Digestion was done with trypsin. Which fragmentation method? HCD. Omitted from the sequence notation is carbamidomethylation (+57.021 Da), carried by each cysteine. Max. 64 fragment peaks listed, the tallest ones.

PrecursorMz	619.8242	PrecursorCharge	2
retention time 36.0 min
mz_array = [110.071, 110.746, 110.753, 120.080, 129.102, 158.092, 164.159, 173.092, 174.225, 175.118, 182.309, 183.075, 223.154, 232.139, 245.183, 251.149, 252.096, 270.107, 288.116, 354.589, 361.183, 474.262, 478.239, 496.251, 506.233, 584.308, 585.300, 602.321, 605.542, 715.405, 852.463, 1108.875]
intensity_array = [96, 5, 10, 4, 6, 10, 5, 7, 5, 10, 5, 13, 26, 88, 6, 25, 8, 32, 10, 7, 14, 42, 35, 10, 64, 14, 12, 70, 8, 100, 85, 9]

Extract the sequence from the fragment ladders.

In neutral form, the 2+ precursor at m/z 619.8242 has a mass of 1237.634 Da.

Starting from water plus a proton (19.018), the y series reads from the C-terminus:
y1 175.118: +156.100 = R
y2 232.139: +57.021 = G
y3 361.183: +129.044 = E
y4 474.262: +113.079 = L/I
y5 602.321: +128.059 = Q
y6 715.405: +113.084 = L/I
y7 852.463: +137.058 = H
Whole peptide (MH+) minus the last y ion: 386.18 = an unread stretch

Result: [gap 386.18]HLQLEGR, incomplete where a mass is shown. L stands for leucine or isoleucine, which have the same mass.

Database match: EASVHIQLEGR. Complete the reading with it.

The gap of 386.18 is EASV, calculated 386.180.
Its calculated mass is 1237.641 Da, and the precursor gives 1237.634.

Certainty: 99%
Ion assignments: {"immonium H": 110.071, "y1-NH3": 158.092, "a2": 173.092, "y1": 175.118, "b2-H2O": 183.075, "int HI-CO": 223.154, "y2": 232.139, "int HI": 251.149, "b3-H2O": 270.107, "b3": 288.116, "y3": 361.183, "y4": 474.262, "b5-H2O": 506.233, "y5-H2O": 584.308, "y5-NH3": 585.300, "y5": 602.321, "y6": 715.405, "y7": 852.463}